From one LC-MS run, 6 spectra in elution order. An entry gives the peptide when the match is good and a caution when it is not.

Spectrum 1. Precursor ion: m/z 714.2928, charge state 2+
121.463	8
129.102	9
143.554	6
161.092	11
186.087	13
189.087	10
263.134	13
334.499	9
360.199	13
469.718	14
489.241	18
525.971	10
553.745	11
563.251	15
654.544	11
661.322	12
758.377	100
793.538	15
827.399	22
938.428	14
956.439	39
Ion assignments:
m/z 360.199: y3 +NAR
m/z 489.241: y4 +E
m/z 661.322: y6 +TA
m/z 758.377: y7 +P
m/z 189.087: b2 +ST
m/z 827.399: y8-H3PO4
m/z 956.439: y9-H3PO4
m/z 161.092: a2
m/z 186.087: internal GQ
Sequence: STGQES[+79.9663]PTAENAR [99%]
PTMs: phosphorylation on S6
Organism: Homo sapiens
Observed mass: 1426.571 Da

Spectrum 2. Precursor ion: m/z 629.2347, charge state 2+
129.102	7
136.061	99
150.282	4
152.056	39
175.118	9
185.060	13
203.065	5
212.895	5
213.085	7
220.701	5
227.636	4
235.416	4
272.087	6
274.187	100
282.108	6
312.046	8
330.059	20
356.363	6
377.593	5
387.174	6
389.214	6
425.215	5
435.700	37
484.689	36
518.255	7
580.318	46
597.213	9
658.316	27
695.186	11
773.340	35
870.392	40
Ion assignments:
m/z 175.118: y1 +R
m/z 274.187: y2 +V
m/z 389.214: y3 +D
m/z 518.255: y4 +E
m/z 484.689: y8^2
m/z 203.065: b2 +DS
m/z 658.316: y6-H3PO4
m/z 773.340: y7-H3PO4
m/z 387.174: y7-H3PO4^2
m/z 870.392: y8-H3PO4
m/z 435.700: y8-H3PO4^2
m/z 272.087: b3-H2O
m/z 213.085: internal PD
m/z 695.186: internal PDS[+79.9663]AED
Sequence: DSSPDS[+79.9663]AEDVR [99%]
PTMs: phosphorylation on S6
Observed mass: 1256.455 Da

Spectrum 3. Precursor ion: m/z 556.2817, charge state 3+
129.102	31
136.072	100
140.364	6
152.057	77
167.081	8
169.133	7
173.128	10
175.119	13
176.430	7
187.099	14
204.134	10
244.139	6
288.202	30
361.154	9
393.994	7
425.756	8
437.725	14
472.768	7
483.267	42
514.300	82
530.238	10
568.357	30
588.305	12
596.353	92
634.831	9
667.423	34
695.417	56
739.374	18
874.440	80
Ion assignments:
m/z 175.119: y1 +R
m/z 288.202: y2 +I
m/z 514.300: y4 +PE
m/z 244.139: b2 +SR
m/z 483.267: b5 +PAA
m/z 596.353: b6 +L
m/z 695.417: b7 +V
m/z 874.440: y7-H3PO4
m/z 437.725: y7-H3PO4^2
m/z 568.357: a6
m/z 667.423: a7
Sequence: SRPAALVYS[+79.9663]QPEIR [99%]
PTMs: phosphorylation on S9
Organism: Homo sapiens
Observed mass: 1665.823 Da

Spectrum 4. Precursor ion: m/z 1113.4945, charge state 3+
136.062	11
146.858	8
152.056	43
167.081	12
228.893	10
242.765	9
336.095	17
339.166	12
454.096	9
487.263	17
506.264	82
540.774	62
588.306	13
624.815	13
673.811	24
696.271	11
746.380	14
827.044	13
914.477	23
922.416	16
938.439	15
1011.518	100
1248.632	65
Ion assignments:
m/z 487.263: y4
m/z 588.306: y5 +T
m/z 746.380: y7 +SA
m/z 914.477: y9 +PA
m/z 1011.518: y10 +P
m/z 506.264: y10^2
m/z 673.811: y13^2 +PAS[+79.9663]
m/z 922.416: b9
m/z 540.774: y11-H3PO4^2
m/z 1248.632: y13-H3PO4
m/z 624.815: y13-H3PO4^2
m/z 336.095: internal PAS[+79.9663]
Sequence: VESGDPSLHPPPS[+79.9663]PGTPSATPAS[+79.9663]PPASATPSQR isolated at M+1 [45%]; alternatively VESGDPSLHPPPSPGT[+79.9663]PSATPAS[+79.9663]PPASATPSQR isolated at M+1 [20%]; alternatively VESGDPSLHPPPSPGTPS[+79.9663]ATPAS[+79.9663]PPASATPSQR isolated at M+1 [10%]; alternatively VESGDPSLHPPPSPGTPSAT[+79.9663]PAS[+79.9663]PPASATPSQR isolated at M+1 [10%]
Organism: Homo sapiens
Observed mass: 3337.462 Da (M+1 peak)

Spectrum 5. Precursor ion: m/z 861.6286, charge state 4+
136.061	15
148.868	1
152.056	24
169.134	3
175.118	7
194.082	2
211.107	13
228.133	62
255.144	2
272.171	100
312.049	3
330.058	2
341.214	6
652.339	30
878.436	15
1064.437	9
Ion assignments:
m/z 175.118: y1 +R
m/z 272.171: y2 +P
m/z 228.133: b2 +VQ
m/z 341.214: b3 +I
m/z 255.144: y2-NH3
m/z 1064.437: y18-H2O^2
m/z 211.107: b2-NH3
Sequence: VQIPVS[+79.9663]RPDPEPVSDNEEDSYDEEIHDPR [25%]; alternatively QVLTAPGSAGQPRSEDEDSLEEAGS[+79.9663]PAPGPC[+57.0215]PR isolated at M+1 [15%]; alternatively QVLT[+79.9663]APGSAGQ[+0.9840]PRSEDEDSLEEAGSPAPGPC[+57.0215]PR [5%]
Observed mass: 3442.485 Da

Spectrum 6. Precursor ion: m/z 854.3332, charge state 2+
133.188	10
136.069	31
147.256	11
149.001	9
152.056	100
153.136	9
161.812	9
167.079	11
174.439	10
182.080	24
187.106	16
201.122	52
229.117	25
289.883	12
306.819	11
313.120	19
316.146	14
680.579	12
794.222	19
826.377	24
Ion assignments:
m/z 182.080: y1 +Y
m/z 313.120: y2 +M
m/z 229.117: b2 +DL
m/z 316.146: b3 +S
m/z 201.122: a2
Sequence: DLSSS[+79.9663]PPGPYGQEMY [45%]; alternatively DLSSSPPGPY[+79.9663]GQEMY [10%]; alternatively DLSS[+79.9663]SPPGPYGQEMY [5%]
Observed mass: 1706.652 Da

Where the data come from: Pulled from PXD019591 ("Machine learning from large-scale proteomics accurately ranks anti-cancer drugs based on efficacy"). The origin of the sample is Homo sapiens. Conditions of this sample: material: cancer cell line. The proteins had been digested by trypsin. The data come from Q Exactive Plus.